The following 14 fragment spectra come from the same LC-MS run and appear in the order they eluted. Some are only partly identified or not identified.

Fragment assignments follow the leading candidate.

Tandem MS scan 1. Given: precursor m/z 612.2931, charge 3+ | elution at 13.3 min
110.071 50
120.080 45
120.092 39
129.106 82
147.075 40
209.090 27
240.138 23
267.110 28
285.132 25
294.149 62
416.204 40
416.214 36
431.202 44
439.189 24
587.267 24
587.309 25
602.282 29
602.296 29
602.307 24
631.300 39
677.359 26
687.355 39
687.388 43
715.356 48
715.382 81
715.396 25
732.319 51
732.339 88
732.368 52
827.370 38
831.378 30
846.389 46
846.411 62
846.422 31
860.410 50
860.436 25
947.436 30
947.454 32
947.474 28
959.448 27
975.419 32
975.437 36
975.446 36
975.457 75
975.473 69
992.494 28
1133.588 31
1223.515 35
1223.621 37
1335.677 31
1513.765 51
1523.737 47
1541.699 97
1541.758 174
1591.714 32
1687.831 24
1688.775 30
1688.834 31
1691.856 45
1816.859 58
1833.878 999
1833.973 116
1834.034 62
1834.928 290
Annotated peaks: [(110.07, "imm. H"), (120.08, "imm. F"), (147.08, "y1"), (294.15, "y2"), (416.20, "b3"), (431.20, "y3"), (587.31, "int(RWIM)"), (602.28, "b4"), (715.38, "b5"), (732.34, "y6"), (846.41, "b6"), (860.44, "y7"), (947.45, "a7"), (975.46, "b7"), (1523.74, "b12-18"), (1541.76, "b12"), (1688.78, "b13")]
Peptide matches:
#1 MQRWIMEKTAEHFQ, 90%
Calculated mass: 1833.8654 Da
Mass error: -4.3 ppm
Residues whose order the peaks leave open: M1-R3, T9-E11

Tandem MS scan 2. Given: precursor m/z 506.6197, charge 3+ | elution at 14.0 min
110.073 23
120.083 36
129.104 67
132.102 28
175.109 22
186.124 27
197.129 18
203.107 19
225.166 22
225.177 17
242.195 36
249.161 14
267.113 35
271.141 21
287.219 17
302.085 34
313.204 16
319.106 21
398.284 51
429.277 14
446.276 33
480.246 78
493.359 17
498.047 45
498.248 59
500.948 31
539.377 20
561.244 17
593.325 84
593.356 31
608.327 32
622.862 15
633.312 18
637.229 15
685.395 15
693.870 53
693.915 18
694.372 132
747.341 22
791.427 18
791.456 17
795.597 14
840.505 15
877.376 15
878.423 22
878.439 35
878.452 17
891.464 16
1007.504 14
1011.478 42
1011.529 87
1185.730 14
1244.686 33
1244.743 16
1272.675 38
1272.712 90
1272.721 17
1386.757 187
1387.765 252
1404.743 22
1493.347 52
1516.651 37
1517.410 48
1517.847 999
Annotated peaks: [(120.08, "imm. F"), (132.10, "y1"), (242.20, "a2"), (398.28, "b3"), (493.36, "b4-18"), (500.95, "parent-17(3+)"), (693.87, "b11(2+)"), (840.51, "b7"), (878.44, "y7"), (1272.71, "b10"), (1386.76, "b11"), (1387.77, "b11 M+1"), (1517.85, "parent")]
Peptide matches:
#1 RIKLEAERFENL, 65%

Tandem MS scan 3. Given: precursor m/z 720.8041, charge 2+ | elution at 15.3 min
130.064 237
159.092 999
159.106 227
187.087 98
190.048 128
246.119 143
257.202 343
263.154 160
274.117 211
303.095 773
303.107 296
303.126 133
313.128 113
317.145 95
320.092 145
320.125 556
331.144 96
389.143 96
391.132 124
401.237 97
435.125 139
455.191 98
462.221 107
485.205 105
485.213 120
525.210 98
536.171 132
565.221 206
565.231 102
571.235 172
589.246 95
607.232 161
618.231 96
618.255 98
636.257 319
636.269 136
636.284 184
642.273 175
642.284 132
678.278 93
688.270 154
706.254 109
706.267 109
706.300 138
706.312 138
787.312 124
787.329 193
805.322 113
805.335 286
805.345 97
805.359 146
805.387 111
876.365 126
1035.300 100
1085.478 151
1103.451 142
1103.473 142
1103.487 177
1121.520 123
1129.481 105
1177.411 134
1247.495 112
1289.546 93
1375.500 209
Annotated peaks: [(159.09, "imm. W"), (317.15, "int(ATGS)"), (320.13, "y2"), (389.14, "y3-18"), (565.22, "y5"), (571.24, "b6-64"), (636.26, "y6"), (642.27, "b7-64"), (706.27, "b7"), (787.33, "b8-18"), (805.34, "b8"), (876.37, "b9"), (1103.45, "b12-18"), (1289.55, "b13-18")]
Peptide matches:
#1 VTDDGM[Oxidation]AVATGSWD, 90%
Calculated mass: 1439.5875 Da
Mass error: +4.3 ppm
Residues whose order the peaks leave open: V1-A7, T10-S12, W13-D14

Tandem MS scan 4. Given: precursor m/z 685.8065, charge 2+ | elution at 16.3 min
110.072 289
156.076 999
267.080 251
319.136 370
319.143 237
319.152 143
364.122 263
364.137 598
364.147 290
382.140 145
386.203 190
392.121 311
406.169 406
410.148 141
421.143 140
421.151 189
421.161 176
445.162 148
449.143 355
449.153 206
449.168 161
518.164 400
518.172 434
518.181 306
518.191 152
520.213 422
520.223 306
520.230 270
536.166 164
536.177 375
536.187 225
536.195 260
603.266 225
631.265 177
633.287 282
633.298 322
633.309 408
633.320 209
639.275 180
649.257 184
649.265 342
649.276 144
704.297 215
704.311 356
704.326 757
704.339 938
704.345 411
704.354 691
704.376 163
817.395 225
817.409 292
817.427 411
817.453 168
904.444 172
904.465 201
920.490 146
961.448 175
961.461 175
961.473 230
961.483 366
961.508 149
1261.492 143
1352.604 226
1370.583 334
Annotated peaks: -
Peptide matches: not identified

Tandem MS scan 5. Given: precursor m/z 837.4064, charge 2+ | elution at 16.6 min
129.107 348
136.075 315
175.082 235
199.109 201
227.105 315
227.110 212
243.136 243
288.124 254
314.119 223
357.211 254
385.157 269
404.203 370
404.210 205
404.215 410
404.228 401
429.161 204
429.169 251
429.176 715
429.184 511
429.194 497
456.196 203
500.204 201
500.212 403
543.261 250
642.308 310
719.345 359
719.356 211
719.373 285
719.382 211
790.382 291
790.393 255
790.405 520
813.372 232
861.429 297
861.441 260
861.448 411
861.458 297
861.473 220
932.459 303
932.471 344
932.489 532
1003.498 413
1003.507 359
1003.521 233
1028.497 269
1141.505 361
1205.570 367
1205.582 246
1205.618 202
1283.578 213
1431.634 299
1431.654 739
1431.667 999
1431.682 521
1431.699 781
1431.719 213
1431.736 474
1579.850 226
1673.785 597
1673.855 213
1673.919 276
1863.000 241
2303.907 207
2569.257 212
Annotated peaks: -
Peptide matches: unknown

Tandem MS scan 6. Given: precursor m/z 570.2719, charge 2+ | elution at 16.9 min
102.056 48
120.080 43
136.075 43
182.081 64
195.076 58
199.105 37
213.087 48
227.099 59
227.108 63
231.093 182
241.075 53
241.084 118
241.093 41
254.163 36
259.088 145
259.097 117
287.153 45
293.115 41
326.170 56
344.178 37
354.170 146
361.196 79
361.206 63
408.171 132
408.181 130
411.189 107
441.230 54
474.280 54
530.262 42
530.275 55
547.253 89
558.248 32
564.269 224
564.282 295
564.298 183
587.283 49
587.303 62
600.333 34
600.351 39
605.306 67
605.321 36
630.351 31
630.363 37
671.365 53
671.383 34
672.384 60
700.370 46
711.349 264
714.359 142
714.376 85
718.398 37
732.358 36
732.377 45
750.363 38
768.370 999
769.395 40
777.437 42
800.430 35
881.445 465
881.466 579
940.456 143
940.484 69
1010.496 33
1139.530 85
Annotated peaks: -
Peptide matches: no confident match

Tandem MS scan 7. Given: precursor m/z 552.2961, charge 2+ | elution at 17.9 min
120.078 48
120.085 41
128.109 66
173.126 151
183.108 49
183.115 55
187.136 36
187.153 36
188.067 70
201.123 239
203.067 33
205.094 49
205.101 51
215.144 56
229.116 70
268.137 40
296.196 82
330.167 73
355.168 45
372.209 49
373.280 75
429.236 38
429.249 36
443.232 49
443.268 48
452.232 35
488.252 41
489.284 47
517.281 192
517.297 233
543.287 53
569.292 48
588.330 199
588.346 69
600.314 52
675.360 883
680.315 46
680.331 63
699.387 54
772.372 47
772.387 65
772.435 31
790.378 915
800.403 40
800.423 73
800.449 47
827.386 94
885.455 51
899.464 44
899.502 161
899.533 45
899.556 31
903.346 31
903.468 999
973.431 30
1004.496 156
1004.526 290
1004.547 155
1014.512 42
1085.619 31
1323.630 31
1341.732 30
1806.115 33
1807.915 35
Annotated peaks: [(173.13, "a2"), (183.12, "b2-18"), (201.12, "b2"), (203.07, "int(DS)"), (205.09, "y1"), (229.12, "int(LD)"), (296.20, "b3-18"), (330.17, "int(TLD)"), (429.24, "b4"), (443.23, "y3-17"), (452.23, "y8(2+)"), (517.28, "y4"), (543.29, "parent-18(2+)"), (569.29, "b6-18"), (588.33, "y5"), (675.36, "y6"), (772.37, "y7-18"), (772.44, "a8"), (790.38, "y7"), (800.42, "b8"), (885.46, "y8-18"), (899.50, "b9"), (903.47, "y8"), (1004.53, "y9")]
Peptide matches:
#1 VTLDSAGRVW, 99%
Calculated mass: 1102.5771 Da
Mass error: +0.5 ppm
Residues whose order the peaks leave open: G7-R8

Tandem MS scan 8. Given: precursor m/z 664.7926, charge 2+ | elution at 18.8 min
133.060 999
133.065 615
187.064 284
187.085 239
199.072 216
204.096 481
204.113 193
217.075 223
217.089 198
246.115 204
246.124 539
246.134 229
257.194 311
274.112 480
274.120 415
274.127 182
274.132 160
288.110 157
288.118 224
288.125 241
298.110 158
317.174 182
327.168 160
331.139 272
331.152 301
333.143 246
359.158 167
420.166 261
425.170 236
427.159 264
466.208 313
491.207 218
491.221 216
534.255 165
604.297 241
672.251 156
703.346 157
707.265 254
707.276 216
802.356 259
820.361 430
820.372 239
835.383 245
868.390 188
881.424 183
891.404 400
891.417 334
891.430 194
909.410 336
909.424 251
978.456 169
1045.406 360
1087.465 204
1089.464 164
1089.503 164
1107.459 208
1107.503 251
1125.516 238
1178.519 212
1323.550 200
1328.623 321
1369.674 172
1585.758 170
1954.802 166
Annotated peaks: -
Peptide matches: unidentified

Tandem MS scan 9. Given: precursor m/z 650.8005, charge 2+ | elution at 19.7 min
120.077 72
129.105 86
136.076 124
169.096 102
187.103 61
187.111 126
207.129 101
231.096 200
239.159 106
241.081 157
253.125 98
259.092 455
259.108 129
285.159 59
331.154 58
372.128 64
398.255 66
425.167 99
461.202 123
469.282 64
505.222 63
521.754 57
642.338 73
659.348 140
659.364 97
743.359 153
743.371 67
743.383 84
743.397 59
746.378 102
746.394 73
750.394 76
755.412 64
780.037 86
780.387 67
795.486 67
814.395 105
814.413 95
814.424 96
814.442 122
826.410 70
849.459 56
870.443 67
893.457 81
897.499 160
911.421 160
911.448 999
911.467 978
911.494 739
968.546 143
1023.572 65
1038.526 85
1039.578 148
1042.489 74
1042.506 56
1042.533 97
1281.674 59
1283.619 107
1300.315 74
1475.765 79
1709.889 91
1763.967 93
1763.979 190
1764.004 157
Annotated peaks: [(231.10, "a2"), (241.08, "b2-18"), (259.09, "b2"), (372.13, "b3-18"), (521.75, "y10(2+)"), (743.37, "y7"), (814.41, "y8"), (893.46, "y9-18"), (911.47, "y9"), (1042.51, "y10")]
Peptide matches:
#1 EEMPATKGGFSF, 90%
Calculated mass: 1299.5805 Da
Mass error: +4.5 ppm
Residues whose order the peaks leave open: T6-F12

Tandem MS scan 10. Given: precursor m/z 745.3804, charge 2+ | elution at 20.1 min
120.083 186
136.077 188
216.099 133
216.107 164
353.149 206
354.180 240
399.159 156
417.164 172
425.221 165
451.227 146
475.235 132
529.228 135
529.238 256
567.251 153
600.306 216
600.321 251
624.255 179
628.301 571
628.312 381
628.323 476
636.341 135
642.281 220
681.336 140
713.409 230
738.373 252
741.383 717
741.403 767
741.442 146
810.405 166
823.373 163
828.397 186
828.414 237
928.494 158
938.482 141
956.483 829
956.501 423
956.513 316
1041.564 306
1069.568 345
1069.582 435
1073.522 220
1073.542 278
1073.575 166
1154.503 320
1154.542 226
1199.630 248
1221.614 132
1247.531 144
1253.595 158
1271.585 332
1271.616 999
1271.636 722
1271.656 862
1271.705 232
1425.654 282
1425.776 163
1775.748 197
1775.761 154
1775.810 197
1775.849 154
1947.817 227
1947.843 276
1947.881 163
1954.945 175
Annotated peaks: [(529.24, "b5"), (600.31, "a6"), (628.30, "b6"), (741.38, "b7"), (810.41, "b8-18"), (828.41, "b8"), (938.48, "b9-18"), (956.48, "b9"), (1041.56, "a10"), (1069.57, "b10"), (1253.60, "b12-18"), (1271.62, "b12")]
Peptide matches:
#1 RDEGAVISQISDIS, 98%
Calculated mass: 1488.7420 Da
Mass error: +2.8 ppm
Residues whose order the peaks leave open: R1-A5, S11-D12, I13-S14

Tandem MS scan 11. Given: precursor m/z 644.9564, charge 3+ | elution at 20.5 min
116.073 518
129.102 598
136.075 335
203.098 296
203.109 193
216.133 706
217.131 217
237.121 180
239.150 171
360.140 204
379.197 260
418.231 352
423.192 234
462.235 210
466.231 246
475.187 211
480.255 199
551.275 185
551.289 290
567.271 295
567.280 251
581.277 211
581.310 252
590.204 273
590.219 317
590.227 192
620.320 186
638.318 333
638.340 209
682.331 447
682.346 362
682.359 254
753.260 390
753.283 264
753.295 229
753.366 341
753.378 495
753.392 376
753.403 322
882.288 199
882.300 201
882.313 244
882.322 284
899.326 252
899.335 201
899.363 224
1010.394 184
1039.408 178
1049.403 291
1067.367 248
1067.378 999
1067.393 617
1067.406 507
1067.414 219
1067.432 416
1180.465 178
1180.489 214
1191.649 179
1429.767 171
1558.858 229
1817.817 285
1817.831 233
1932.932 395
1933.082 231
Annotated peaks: [(116.07, "y1"), (136.08, "imm. Y"), (418.23, "y4"), (682.35, "y6"), (753.28, "b6"), (753.38, "y7"), (882.31, "b7"), (1010.39, "b8"), (1039.41, "a9"), (1049.40, "b9-18"), (1067.39, "b9"), (1180.49, "b10"), (1817.82, "b16")]
Peptide matches:
#1 YPFDDDEQGLATYSKSP, 99%
Calculated mass: 1931.8425 Da
Mass error: +2.5 ppm
Residues whose order the peaks leave open: Y1-D6, T12-Y13, S14-S16

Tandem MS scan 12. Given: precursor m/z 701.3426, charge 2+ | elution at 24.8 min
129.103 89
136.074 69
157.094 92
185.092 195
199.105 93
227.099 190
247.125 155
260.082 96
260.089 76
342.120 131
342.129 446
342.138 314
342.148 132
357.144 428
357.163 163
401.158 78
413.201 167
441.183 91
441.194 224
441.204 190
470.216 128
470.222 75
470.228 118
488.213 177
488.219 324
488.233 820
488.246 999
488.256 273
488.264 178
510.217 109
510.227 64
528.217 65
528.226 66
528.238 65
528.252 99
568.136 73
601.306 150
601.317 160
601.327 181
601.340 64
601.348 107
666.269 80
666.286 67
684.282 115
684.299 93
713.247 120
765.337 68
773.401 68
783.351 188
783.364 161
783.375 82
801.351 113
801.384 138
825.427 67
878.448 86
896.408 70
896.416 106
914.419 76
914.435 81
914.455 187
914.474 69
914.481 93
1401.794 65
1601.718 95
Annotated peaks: [(199.11, "a2"), (227.10, "b2"), (247.13, "y2"), (342.13, "b3"), (413.20, "a4"), (441.19, "b4"), (470.22, "y5-18"), (488.23, "y5"), (510.22, "b5-18"), (528.23, "b5"), (601.32, "y6"), (684.28, "b7-18"), (783.35, "b8-18"), (801.35, "b8"), (896.42, "b9-18"), (914.46, "b9")]
Peptide matches:
#1 PEDVSSSVLPSGDL, 99%
Calculated mass: 1400.6671 Da
Mass error: +2.5 ppm
Residues whose order the peaks leave open: P1-E2, S6-V8, P10-G12, D13-L14

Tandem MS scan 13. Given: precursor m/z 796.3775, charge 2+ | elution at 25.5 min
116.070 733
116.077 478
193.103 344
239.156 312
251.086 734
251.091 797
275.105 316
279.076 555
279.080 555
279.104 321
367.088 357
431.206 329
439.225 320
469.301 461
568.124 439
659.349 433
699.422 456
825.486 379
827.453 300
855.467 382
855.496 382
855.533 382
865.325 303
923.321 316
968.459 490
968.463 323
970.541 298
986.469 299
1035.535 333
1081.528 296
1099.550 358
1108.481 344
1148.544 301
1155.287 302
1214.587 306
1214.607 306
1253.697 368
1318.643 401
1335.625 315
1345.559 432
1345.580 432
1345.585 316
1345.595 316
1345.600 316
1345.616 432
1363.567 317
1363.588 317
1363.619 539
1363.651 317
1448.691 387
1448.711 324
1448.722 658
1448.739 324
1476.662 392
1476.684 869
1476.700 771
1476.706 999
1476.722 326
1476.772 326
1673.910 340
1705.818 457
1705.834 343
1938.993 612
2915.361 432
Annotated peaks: -
Peptide matches: no reliable match

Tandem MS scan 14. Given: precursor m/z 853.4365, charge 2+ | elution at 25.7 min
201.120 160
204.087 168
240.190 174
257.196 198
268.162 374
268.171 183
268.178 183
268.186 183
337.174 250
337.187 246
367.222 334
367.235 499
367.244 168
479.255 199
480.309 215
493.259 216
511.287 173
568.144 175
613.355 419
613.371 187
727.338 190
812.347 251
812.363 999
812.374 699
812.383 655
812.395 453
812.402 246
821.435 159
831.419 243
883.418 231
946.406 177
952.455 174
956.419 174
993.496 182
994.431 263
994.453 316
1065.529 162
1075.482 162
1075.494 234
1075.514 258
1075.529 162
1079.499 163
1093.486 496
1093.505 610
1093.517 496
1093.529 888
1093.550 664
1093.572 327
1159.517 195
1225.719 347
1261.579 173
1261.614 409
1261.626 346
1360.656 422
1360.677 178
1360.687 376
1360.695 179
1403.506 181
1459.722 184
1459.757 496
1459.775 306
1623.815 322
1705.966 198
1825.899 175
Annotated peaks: [(613.36, "y6"), (994.45, "b10"), (1065.53, "a11"), (1075.51, "b11-18"), (1093.52, "b11"), (1261.61, "b13"), (1360.68, "b14"), (1459.76, "b15")]
Peptide matches:
#1 [Gln->pyro-Glu]-QVAPKGDEEGVPAVVID, 85%
Calculated mass: 1704.8570 Da
Mass error: +0.8 ppm
Residues whose order the peaks leave open: Q1-G10, P12-A13, I16-D17

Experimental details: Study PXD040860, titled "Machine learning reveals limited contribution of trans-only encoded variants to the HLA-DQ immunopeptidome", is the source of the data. The sample originates from Homo sapiens. A protease was not used on the sample before the peptides were measured. Spectrometer: TripleTOF 5600.